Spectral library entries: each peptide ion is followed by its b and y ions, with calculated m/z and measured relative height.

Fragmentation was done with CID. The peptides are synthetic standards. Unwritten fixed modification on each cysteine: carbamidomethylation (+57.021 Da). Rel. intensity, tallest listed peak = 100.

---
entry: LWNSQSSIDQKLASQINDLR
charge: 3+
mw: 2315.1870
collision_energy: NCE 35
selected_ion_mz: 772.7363
MZ: [1009.019, 844.452, 845.448, 951.998, 700.878, 916.485, 630.357, 300.171, 736.381, 800.936, 1015.003, 517.273, 900.468, 908.482, 288.203, 643.365, 758.416, 629.304, 716.336, 757.420, 1031.479, 644.320, 414.214, 501.246, 579.336, 803.368, 957.489, 1029.569, 1102.059, 1159.538, 1285.722, 423.227, 1071.545, 1400.749, 1471.754]
h: [100, 37, 33, 22, 18, 16, 14, 13, 13, 13, 13, 12, 12, 12, 11, 10, 8, 6, 6, 6, 5, 4, 3, 3, 3, 2, 2, 2, 2, 2, 2, 1, 1, 1, 1]
annotation: ["y18++", "y15++", "y7", "y17++", "y12++", "y8", "y5", "b2", "b13++", "y14++", "b18++", "y4", "b16++", "y16++", "y2", "y11++", "y6", "b5", "b6", "y13++", "b9", "b11++", "b3", "b4", "y10++", "b7", "b17++", "y9", "y19++", "b10", "y11", "y7++", "b19++", "y12", "b13"]

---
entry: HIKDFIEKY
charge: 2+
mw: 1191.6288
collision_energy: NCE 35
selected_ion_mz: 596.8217
MZ: [506.285, 883.467, 942.493, 251.150, 754.425, 310.176, 699.371, 442.237, 494.272, 814.398, 439.219, 552.303, 1055.577, 182.081, 528.292, 641.341, 1011.562, 379.245, 247.640, 377.716, 471.750]
h: [100, 43, 34, 20, 19, 13, 11, 9, 7, 7, 6, 6, 6, 4, 4, 3, 3, 2, 1, 1, 1]
annotation: ["b8++", "b7", "y7", "b2", "b6", "y2", "y5", "b7++", "b4", "y6", "y3", "y4", "y8", "y1", "y8++", "b5", "b8", "b3", "b4++", "b6++", "y7++"]

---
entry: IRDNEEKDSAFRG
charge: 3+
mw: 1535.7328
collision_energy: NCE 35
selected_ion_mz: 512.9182
MZ: [652.305, 628.305, 757.348, 537.278, 653.307, 500.738, 455.225, 576.768, 390.704, 450.246, 379.209, 385.219, 634.281, 780.400, 499.262, 443.225, 544.254, 885.442, 270.192, 579.773, 712.332, 314.656, 225.627, 232.140, 326.656, 731.358]
h: [100, 62, 58, 53, 38, 35, 32, 31, 23, 20, 15, 15, 13, 9, 8, 6, 5, 5, 4, 4, 3, 2, 1, 1, 1, 1]
annotation: ["y6", "b5", "b6", "y5", "b11++", "b8++", "y8++", "y10++", "y7++", "y4", "y3", "b3", "y11++", "y7", "b4", "b7++", "b9++", "b7", "b2", "b10++", "y12++", "b5++", "y4++", "y2", "y6++", "b12++"]

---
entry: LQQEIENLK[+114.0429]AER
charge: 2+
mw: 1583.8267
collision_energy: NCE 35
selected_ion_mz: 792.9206
MZ: [973.506, 617.337, 844.464, 1086.590, 375.199, 672.349, 736.379, 1343.691, 1215.633, 1210.643, 730.421, 968.505, 612.335, 499.251, 741.378, 1410.722, 304.162, 370.208, 1281.680, 855.421, 242.150, 487.257, 543.799, 705.865]
h: [100, 69, 59, 51, 48, 47, 40, 40, 38, 33, 26, 26, 21, 19, 17, 14, 10, 10, 9, 8, 7, 2, 2, 2]
annotation: ["y7", "y4", "y6", "y8", "y3", "y10++", "y11++", "y10", "y9", "b9", "y5", "b8", "b5", "b4", "b6", "b11", "y2", "b3", "b10", "b7", "b2", "y7++", "y8++", "b11++"]

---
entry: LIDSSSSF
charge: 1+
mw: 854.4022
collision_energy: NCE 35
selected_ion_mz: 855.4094
MZ: [690.330, 603.298, 629.241, 516.266, 514.214, 429.234, 427.182, 342.202, 340.150, 253.118, 742.325]
h: [100, 51, 41, 39, 26, 23, 12, 10, 8, 5, 3]
annotation: ["b7", "b6", "y6", "b5", "y5", "b4", "y4", "b3", "y3", "y2", "y7"]